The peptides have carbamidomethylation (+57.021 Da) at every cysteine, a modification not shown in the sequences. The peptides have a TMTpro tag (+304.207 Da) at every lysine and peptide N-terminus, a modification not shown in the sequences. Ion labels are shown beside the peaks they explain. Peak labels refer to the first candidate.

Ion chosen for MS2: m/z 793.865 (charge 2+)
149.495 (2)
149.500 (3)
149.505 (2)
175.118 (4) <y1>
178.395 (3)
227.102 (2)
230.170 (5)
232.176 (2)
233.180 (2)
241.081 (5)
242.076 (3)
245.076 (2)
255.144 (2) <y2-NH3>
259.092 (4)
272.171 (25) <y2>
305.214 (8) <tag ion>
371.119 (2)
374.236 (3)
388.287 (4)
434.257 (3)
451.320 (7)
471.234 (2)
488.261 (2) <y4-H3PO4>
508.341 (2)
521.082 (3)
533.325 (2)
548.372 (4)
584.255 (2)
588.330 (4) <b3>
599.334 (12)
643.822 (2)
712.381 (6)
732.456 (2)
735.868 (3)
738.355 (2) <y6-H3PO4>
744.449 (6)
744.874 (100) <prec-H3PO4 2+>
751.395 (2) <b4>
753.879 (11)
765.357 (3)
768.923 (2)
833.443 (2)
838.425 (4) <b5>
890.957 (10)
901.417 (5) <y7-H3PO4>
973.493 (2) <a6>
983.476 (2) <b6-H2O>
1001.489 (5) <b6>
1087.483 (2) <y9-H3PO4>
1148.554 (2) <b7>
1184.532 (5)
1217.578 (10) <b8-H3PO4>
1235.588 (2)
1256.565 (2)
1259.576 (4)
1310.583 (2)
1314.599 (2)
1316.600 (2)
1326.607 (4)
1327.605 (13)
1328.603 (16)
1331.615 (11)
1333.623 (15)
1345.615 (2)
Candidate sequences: {"PGEYSYFS[+79.9663]PR": 0.99}
Mods: phosphorylation on S8
Bonds covered: 7 of 9
Source protein: Condensin complex subunit 2 (NCAPH, Q15003)
Neutral mass: 1585.715 Da

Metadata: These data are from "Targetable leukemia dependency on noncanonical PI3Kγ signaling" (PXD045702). The specimen is from Homo sapiens. Sample details: extract: phosphopeptide enrichment (Fe-NTA). The enzyme used for digestion was trypsin. Run on Orbitrap Fusion Lumos, fragmented with HCD.